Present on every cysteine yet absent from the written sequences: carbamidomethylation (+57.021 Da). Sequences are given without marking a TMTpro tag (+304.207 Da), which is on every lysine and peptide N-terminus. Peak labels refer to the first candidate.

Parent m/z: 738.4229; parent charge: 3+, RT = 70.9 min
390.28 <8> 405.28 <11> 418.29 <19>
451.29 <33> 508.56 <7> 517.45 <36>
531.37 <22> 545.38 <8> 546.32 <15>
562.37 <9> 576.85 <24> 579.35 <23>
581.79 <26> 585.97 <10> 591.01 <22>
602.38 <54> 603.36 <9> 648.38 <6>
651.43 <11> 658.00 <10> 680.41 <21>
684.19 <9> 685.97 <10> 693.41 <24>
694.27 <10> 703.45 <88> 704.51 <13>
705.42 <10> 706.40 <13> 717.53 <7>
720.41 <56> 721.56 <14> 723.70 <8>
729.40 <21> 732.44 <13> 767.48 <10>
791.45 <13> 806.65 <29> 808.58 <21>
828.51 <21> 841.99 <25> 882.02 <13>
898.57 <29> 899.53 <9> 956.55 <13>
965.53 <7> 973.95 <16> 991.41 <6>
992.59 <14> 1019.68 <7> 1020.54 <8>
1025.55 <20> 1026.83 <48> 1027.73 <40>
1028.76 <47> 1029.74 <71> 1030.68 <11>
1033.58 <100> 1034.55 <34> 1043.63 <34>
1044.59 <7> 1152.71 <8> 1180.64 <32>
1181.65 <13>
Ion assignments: 390.28 (a1), 418.29 (b1), 451.29 (y1), 517.45 (y6^2), 531.37 (b2), 562.37 (y2-17), 579.35 (y2), 581.79 (b9-18^2), 585.97 (y7^2), 591.01 (b9^2), 602.38 (b3), 603.36 (b3 13C), 658.00 (y9^2), 680.41 (y3), 693.41 (y10^2), 703.45 (b11^2), 732.44 (precursor-18^3), 767.48 (b12^2), 791.45 (y4-17), 806.65 (y12^2), 808.58 (y4), 828.51 (b5), 841.99 (y13^2), 882.02 (b14^2), 898.57 (y14^2), 956.55 (b7), 1025.55 (b8-18), 1033.58 (y6), 1034.55 (y6 13C), 1043.63 (b8), 1044.59 (b8 13C), 1180.64 (b9), 1181.65 (b9 13C)
Assignment: LLAPEAGSHPQQTQK
Estimated probability: 99%
Chemical formula: C85[13C]14H163N23[15N]4O29 | Calculated mass: 2212.2461 Da | Mass error: +0.3 ppm | Explained intensity: 61% | Bonds covered: 12 of 14 | Protein: Torsin-1A-interacting protein 2 (TOR1AIP2, Q8NFQ8) | Residues: 181-195 | Protein's organism: Homo sapiens | Residues whose order the peaks leave open: P4-E5, P10-Q11

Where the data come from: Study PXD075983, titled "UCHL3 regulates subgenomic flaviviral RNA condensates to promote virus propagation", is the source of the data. Species sampled: Homo sapiens. Biotin-labelled proteins captured on streptavidin magnetic beads, eluted by boiling, digested, TMT labelled, peptides fractionated; LC-MS/MS on Q Exactive Orbitrap. Conditions of this sample: strain: HEK293; material: streptavidin pulldown of cell lysate; extract: biotinylated proteins (BASU proximity labelling, streptavidin enrichment); mixed conditions: ZIKV sfRNA-BoxB or control RNA motif, Zika virus or mock infection. Proteins were proteolysed with trypsin. Instrument = Q Exactive HF; fragmentation = CID. The fragment scans are low resolution (about ±0.5 m/z).